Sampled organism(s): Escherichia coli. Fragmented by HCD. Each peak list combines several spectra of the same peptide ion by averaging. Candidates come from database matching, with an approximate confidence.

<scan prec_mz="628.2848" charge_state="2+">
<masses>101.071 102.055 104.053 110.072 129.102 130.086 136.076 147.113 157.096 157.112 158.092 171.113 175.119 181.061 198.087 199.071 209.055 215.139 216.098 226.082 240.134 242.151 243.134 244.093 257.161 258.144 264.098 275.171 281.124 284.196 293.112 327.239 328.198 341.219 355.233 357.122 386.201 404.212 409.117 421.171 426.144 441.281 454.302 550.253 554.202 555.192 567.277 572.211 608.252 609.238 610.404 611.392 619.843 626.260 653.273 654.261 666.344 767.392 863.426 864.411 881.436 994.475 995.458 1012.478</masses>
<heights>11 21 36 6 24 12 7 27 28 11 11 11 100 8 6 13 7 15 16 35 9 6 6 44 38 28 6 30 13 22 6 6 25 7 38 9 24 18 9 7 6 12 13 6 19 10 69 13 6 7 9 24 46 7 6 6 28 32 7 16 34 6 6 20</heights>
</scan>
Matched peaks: 567.277 = y4+, 244.093 = b2+, 257.161 = y2-H2O+, 104.053 = immonium M, 226.082 = b2-H2O+, 881.436 = y7+, 767.392 = y6+, 275.171 = y2+, 258.144 = y2-NH3+, 666.344 = y5+, 147.113 = y1+, 386.201 = y3-H2O+, 129.102 = y1-H2O+, 102.055 = a1+, 1012.478 = y8+, 404.212 = y3+, 864.411 = y7-NH3+, 216.098 = a2+, 572.211 = b5-H2O+, 130.086 = y1-NH3+, 101.071 = immonium Q, 357.122 = b3-H2O+, 863.426 = y7-H2O+, 421.171 = int(YEQ), 136.076 = immonium Y, 293.112 = int(YE), 550.253 = y4-NH3+, 995.458 = y8-NH3+
Candidates:
1) ENMNTVYEQK (confidence 0.99)
Molecular formula: C52H82N14O20S | Calculated mass: 1254.5551 Da | Residues whose order the peaks leave open: E1-N2